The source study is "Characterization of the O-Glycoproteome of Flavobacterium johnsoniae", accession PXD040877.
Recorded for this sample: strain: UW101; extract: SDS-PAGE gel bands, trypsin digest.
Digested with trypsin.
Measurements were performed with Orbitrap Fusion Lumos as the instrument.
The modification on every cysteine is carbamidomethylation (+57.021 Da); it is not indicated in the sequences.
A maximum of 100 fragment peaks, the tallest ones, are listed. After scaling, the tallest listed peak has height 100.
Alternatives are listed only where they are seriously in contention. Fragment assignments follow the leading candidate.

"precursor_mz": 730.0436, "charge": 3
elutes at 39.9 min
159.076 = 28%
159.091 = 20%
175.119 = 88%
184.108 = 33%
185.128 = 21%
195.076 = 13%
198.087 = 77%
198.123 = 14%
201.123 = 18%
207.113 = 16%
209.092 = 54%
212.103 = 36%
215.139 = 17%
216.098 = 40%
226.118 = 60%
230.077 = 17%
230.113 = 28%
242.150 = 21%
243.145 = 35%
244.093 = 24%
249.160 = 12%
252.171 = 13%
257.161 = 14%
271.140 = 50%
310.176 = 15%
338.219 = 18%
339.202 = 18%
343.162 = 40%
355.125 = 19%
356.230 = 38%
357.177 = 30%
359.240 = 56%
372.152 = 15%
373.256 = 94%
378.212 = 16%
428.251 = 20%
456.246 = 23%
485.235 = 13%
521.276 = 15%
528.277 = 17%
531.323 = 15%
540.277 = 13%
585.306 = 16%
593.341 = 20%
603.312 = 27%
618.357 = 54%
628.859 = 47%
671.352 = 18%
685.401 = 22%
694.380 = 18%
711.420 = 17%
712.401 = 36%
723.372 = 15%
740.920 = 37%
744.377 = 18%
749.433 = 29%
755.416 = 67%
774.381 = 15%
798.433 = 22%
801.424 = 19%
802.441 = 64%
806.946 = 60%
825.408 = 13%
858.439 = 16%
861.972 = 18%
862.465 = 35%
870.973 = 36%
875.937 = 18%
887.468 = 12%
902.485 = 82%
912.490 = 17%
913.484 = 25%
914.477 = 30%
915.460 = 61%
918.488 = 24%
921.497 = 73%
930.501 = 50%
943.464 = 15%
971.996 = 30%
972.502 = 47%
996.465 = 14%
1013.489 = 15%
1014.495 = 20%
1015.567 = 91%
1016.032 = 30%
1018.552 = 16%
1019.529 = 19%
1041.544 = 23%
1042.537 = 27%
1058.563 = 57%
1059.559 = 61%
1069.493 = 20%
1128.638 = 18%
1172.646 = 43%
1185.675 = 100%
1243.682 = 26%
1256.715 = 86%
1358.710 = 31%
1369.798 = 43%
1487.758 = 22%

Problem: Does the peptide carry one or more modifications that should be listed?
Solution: No modifications to list.

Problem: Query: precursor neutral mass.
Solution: The expression (m/z − 1.00728) × 3 evaluates to 2187.109 Da.

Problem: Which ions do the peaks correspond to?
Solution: {"531.323": "y4", "618.357": "y5", "755.416": "y6", "378.212": "y6++", "902.485": "y7", "1015.567": "y8", "1185.675": "y10", "593.341": "y10++", "1256.715": "y11", "628.859": "y11++", "1369.798": "y12", "685.401": "y12++", "749.433": "y13++", "806.946": "y14++", "870.973": "y15++", "921.497": "y16++", "159.076": "b2", "216.098": "b3", "257.161": "y4-H2O++", "740.920": "y13-NH3++", "798.433": "y14-NH3++", "861.972": "y15-H2O++", "862.465": "y15-NH3++", "912.490": "y16-H2O++", "198.087": "b3-H2O", "242.150": "int. LAG", "357.177": "int. DQL", "372.152": "int. QDQ", "485.235": "int. QDQL"}

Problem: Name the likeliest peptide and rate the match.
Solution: {"ASGMTQDQLAGILFHSLRDK": "almost certain"}
Probably mixed in: NKLNDLEDALQQAKEDLAR (3+, m/z 728.71): y1 175.119, b2 243.145, b3 356.230, y3 359.240, y5 603.312, y7 802.441, y8 930.501, b9 1013.489, y9 1058.563